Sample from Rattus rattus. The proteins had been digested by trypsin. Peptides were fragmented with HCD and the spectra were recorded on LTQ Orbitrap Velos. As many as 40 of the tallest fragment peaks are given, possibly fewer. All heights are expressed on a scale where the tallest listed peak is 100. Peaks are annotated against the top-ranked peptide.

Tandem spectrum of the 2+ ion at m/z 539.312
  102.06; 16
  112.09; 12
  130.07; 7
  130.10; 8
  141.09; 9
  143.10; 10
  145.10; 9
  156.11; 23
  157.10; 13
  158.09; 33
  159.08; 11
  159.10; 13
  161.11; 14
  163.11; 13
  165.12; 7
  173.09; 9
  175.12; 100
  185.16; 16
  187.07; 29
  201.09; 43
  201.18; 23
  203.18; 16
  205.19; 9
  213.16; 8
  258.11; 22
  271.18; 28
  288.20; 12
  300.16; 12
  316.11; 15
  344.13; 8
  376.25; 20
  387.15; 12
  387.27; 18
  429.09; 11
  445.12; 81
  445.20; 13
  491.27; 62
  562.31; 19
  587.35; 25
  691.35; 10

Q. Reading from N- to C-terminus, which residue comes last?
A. R, arginine.

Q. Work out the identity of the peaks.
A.
- 102.06: imm(E)
- 112.09: imm(R-NH3)
- 158.09: y_1-NH3
- 175.12: y_1
- 271.18: y_2-NH3
- 288.20: y_2
- 300.16: internal AEV
- 316.11: internal DAE
- 376.25: b_1
- 387.27: y_3
- 491.27: b_2
- 562.31: b_3
- 587.35: y_5
- 691.35: b_4

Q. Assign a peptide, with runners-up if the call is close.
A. [iTRAQ8plex]-ADAEVLR - near certain, 99%

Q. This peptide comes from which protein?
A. Annexin A5 (Anxa5, P14668, Rattus norvegicus), residues 17 to 23.

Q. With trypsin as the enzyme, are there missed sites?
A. Missed cleavages: none.

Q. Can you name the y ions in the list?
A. y1, y2, y3 and y5.